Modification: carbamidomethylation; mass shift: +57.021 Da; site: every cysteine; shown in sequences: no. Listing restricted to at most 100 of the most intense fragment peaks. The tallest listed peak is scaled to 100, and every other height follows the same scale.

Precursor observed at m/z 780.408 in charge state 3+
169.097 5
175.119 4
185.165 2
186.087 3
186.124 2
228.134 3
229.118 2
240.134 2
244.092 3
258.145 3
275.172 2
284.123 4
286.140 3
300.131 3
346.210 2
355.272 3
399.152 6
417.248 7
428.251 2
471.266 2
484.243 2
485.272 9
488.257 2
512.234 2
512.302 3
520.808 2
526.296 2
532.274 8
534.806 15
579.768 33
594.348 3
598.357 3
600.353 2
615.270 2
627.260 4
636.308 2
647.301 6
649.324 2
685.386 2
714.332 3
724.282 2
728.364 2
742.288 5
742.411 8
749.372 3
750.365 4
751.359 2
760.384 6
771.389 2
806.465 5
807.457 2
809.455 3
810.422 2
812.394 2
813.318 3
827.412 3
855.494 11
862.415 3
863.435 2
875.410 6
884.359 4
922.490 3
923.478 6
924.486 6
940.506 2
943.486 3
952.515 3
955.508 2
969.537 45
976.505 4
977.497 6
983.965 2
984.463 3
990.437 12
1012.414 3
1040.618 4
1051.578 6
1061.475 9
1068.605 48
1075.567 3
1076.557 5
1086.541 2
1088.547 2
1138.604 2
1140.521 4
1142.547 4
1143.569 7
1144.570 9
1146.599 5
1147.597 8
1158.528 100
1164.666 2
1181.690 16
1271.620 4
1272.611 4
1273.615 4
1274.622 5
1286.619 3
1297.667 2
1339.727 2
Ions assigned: y2 +QK (275.172) | y3 +A (346.210) | y4 +A (417.248) | y5 +D (532.274) | y6 +D (647.301) | y7 +L (760.384) | y8 +D (875.410) | y9 +D (990.437) | y10 +A (1061.475) | y11 +P (1158.528) | y11++ (579.768) | y12 +I (1271.620) | y12++ (636.308) | b3 +KII (355.272) | b5 +NE (598.357) | b6 +S (685.386) | b7 +G (742.411) | b8 +L (855.494) | b8++ (428.251) | b9 +N (969.537) | b9++ (485.272) | b10 +V (1068.605) | b10++ (534.806) | b11 +I (1181.690) | y2-NH3 (258.145) | y11-H2O (1140.521) | y19-H2O++ (983.965) | y19-NH3++ (984.463) | b9-NH3 (952.515) | b10-NH3 (1051.578) | b10-NH3++ (526.296) | b11-NH3 (1164.666) | b21-NH3++ (1088.547) | internal PA (169.097) | internal IN (228.134) | internal DL (229.118) | internal NE (244.092) | internal PAD (284.123) | internal PADD (399.152) | internal PADDL (512.234) | internal PADDLD (627.260)
Top hit: KIINESGLNVIPADDLDDAAQK
ID confidence: 99%
PTMs: none
Formula: C100H167N27O37
Calculated monoisotopic mass: 2338.2016 Da
Share of listed intensity explained: 68%
Cleavages seen: 17 of 21
From protein: Succinate--CoA ligase [ADP-forming] subunit beta (sucC, A0ABX6EHY9)
Location: 369-390
Order not shown by the fragments: K1-I3, N4-E5, Q21-K22

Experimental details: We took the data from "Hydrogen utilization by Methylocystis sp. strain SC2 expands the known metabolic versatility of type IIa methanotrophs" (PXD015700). Taxon: Methylocystis hydrogenophila. Recorded for this sample: strain: SC2; material: cells. Protease: trypsin. Measurements were performed with Q Exactive as the instrument.